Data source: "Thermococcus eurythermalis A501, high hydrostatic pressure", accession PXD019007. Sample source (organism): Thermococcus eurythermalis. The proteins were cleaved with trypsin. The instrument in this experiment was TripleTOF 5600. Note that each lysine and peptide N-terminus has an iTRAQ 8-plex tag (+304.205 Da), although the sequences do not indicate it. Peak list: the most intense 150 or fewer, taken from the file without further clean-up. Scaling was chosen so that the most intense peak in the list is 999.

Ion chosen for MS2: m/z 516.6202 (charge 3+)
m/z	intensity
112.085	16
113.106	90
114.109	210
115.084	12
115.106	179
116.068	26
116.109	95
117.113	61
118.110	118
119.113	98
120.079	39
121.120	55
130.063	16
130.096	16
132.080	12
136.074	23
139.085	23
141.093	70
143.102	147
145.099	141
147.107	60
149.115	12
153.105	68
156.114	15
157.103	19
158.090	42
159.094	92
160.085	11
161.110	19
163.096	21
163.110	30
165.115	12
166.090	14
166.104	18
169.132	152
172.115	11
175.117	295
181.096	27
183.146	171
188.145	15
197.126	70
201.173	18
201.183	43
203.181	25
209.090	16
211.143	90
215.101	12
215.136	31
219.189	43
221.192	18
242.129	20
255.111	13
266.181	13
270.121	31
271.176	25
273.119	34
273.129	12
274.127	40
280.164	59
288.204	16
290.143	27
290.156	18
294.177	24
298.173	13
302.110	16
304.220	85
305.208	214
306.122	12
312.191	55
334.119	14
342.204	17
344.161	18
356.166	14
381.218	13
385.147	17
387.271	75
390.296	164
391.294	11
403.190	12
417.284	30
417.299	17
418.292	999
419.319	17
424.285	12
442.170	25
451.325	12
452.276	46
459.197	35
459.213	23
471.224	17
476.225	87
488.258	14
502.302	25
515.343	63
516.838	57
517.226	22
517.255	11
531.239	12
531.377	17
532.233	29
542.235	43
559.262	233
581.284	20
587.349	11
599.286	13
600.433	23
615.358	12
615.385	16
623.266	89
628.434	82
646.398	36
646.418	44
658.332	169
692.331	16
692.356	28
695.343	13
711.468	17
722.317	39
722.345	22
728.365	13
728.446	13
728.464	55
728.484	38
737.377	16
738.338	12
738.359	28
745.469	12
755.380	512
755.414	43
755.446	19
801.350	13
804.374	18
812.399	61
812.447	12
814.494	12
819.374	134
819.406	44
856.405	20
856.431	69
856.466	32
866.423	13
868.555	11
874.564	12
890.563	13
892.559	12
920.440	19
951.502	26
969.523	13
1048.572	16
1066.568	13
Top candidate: IPLTPVM(ox)WDR
Confidence: 0.99
Modified residues: oxidation on M7
Elemental formula: C64[13C]7H114N17[15N]O18S
Calculated monoisotopic mass: 1546.8484 Da
Precursor error: -6.2 ppm
Explained intensity: 51%
From protein: Ferredoxin-NADP reductase (TEU_00400, A0A097QR08)
Position in protein: 46-55
Order not shown by the fragments: P2-L3
Annotation: y1 = 175.117, y2 = 290.143, y3 = 476.225, y4 = 623.266, y5 = 722.317, y6 = 819.374, y7 = 920.440, b1 = 418.292, b3 = 628.434, y1-NH3 = 158.090, y2-NH3 = 273.119, y3-NH3 = 459.197, y6-CH4SO = 755.380, y6-H2O = 801.350, b4-H2O = 711.468, a1 = 390.296, a3 = 600.433, internal TPV-H2O = 280.164, internal PLT-H2O = 294.177, internal TPV = 298.173, internal PLT = 312.191, internal PVM(ox) = 344.161, immonium R-NH3 = 112.085, immonium W = 159.094, intact tag = 305.208, reporter = 113.106, reporter = 114.109, reporter = 115.106, reporter = 116.109, reporter = 117.113, reporter = 118.110, reporter = 119.113, reporter = 121.120